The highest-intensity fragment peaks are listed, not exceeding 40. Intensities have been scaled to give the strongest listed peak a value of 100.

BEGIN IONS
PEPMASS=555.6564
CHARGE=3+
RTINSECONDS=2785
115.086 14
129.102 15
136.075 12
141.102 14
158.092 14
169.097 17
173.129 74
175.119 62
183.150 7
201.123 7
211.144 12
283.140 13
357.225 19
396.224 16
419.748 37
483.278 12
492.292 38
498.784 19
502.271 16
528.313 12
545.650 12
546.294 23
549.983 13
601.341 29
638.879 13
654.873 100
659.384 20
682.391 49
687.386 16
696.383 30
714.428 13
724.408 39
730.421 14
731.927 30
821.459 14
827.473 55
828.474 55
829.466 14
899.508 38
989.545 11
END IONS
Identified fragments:
141.10,internal PA-CO
158.09,y1-NH3
169.10,internal PA
173.13,a2
175.12,y1
201.12,b2
357.23,b3
419.75,b7²⁺
492.29,y9²⁺
546.29,y5
549.98,parent-NH3³⁺
654.87,y12²⁺
659.38,y6
682.39,b6
687.39,b13-H2O²⁺
724.41,y13-NH3²⁺
730.42,y7
821.46,b7-NH3
827.47,y8
989.55,b9-NH3
Call: SIRPLDRPAINASVR (prob. 0.99)
Mods: none | Monoisotopic mass: 1663.9482 Da | Mass error: -0.5 ppm | Intensity explained: 62% | Bonds covered: 8 of 14 | Protein: Pyruvate dehydrogenase E1 component subunit beta (LOC101266731, A0A3Q7HV38) | Residues the ladder does not order: S1-I2, P4-D6, N11-V14
Probably co-isolated: LPANLVQAQR, 2+, precursor 555.32. Ions: b2 211.14, b4 396.22, y4 502.27, y5 601.34, y6 714.43, y7 828.47, y8 899.51

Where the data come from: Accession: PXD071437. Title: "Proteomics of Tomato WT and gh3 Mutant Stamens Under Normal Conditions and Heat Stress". Species of origin: Solanum lycopersicum. The proteins underwent trypsin digestion. The data come from Q Exactive.